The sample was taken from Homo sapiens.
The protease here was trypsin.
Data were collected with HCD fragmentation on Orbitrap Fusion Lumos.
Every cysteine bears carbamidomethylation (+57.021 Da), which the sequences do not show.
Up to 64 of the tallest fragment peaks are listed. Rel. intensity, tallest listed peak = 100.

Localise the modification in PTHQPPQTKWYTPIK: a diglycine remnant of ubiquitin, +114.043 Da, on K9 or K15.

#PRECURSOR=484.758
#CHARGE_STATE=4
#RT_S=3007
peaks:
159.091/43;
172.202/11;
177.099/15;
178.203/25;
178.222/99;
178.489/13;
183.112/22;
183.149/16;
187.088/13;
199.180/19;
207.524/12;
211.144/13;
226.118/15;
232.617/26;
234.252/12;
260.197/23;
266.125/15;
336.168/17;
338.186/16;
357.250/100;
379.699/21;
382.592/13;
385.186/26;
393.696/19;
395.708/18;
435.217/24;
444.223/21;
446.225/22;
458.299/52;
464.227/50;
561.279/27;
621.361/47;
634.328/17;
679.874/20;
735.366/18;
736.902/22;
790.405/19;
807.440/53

K9, not K15, is consistent with y3 at 357.250, y4 at 458.299 and y6 at 807.440. The modification is located at K9, i.e. PTHQPPQTK(gg)WYTPIK.

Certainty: 99%
Peak annotations: 357.250 = y3, 807.440 = y6, 458.299 = y4, 464.227 = b4, 621.361 = y5, 159.091 = imm. W, 561.279 = b5, 232.617 = b4^2, 385.186 = b7-NH3^2, 435.217 = b8-H2O^2, 260.197 = y2, 736.902 = y11^2, 444.223 = b8^2, 393.696 = b7^2, 395.708 = y6-NH3^2, 336.168 = b3, 183.149 = internal-PI-CO, 266.125 = internal-HQ, 226.118 = internal-QP, 211.144 = internal-PI